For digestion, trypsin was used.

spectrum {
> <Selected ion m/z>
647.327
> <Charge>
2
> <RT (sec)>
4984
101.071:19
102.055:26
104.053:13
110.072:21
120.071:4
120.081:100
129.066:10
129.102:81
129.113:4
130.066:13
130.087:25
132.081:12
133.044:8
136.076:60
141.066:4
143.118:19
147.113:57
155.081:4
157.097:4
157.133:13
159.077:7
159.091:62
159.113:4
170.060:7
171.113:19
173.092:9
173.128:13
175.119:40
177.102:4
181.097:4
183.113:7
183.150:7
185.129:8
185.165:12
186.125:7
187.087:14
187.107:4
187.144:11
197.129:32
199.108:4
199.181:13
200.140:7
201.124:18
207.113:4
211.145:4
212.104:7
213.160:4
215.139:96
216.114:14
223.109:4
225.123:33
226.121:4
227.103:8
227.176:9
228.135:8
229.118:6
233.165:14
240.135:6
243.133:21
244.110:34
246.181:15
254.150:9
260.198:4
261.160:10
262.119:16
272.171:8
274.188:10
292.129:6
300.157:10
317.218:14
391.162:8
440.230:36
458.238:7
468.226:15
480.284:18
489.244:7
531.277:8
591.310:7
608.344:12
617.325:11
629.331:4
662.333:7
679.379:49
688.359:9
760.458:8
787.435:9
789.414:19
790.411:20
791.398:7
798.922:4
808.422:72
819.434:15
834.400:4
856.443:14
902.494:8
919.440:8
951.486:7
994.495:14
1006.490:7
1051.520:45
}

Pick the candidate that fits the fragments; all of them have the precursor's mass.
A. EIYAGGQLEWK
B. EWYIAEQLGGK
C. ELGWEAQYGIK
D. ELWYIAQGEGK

Candidate C.

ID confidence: 99%
Fragment matches:
* 215.139 = a2
* 129.102 = y1-H2O
* 808.422 = y7
* 159.091 = imm W
* 136.076 = imm Y
* 147.113 = y1
* 679.379 = y6
* 1051.520 = y9
* 244.110 = GW internal
* 225.123 = b2-H2O
* 102.055 = a1
* 130.087 = y1-NH3
* 243.133 = b2
* 790.411 = y7-H2O
* 143.118 = LG-CO internal
* 171.113 = LG internal
* 101.071 = imm Q
* 480.284 = y4
* 468.226 = b4-H2O
* 994.495 = y8
* 317.218 = y3
* 216.114 = GW-CO internal
* 608.344 = y5
* 300.157 = b3
* 489.244 = y8-NH3 2+
* 791.398 = y7-NH3
* 591.310 = y5-NH3
* 292.129 = QY internal
* 260.198 = y2